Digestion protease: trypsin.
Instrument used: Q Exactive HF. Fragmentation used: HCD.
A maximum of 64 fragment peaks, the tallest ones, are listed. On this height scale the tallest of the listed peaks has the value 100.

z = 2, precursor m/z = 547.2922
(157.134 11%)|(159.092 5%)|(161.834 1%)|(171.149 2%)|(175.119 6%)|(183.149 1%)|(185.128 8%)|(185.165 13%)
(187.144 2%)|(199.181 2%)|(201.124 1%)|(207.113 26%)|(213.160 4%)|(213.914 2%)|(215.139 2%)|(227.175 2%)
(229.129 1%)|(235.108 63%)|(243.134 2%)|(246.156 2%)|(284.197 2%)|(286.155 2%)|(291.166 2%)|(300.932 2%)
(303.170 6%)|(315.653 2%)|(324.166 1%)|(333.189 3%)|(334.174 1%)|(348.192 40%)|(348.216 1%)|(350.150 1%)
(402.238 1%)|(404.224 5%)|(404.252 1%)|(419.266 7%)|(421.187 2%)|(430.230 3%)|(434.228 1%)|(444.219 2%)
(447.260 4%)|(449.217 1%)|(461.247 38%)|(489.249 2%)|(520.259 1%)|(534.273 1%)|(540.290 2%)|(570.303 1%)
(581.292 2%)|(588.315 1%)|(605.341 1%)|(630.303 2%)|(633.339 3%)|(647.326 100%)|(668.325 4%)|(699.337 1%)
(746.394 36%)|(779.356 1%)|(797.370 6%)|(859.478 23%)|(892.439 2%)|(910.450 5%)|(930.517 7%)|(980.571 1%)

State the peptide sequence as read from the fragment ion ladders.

The neutral mass is 1092.570 Da for the 2+ precursor at m/z 547.2922.

Series: y; read from: C-terminus; start: water plus a proton (19.018):
y1 175.119: +156.101 = R
y2 246.156: +71.037 = A
y3 333.189: +87.033 = S
y4 404.224: +71.035 = A
y5 461.247: +57.023 = G
y6 647.326: +186.079 = W
y7 746.394: +99.068 = V
y8 859.478: +113.084 = L/I
y9 930.517: +71.039 = A
What is left from the last y ion to MH+: 163.06 = Y

b ladder (N-terminus first), start = proton (1.007):
b2 235.108: +234.101 = a gap that could be A + Y, or F + S, or H + P
b3 348.192: +113.084 = L/I
b4 447.260: +99.068 = V
b5 633.339: +186.079 = W

Calculated mass 1092.572 Da; matched peptide YALVWGASAR. Telling L from I takes more than these masses.

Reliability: 0.99
Matched peaks: internal AL-CO = 157.134; immonium W = 159.092; y1 = 175.119; internal AL = 185.128; internal LV-CO = 185.165; a2 = 207.113; internal LV = 213.160; y2-NH3 = 229.129; b2 = 235.108; y2 = 246.156; internal ALV = 284.197; internal VW = 286.155; y6-NH3++ = 315.653; y6++ = 324.166; y3 = 333.189; b3 = 348.192; y4 = 404.224; a4 = 419.266; y5-NH3 = 444.219; b4 = 447.260; y5 = 461.247; a5 = 605.341; y6-NH3 = 630.303; b5 = 633.339; y6 = 647.326; y7 = 746.394; y8 = 859.478; y9 = 930.517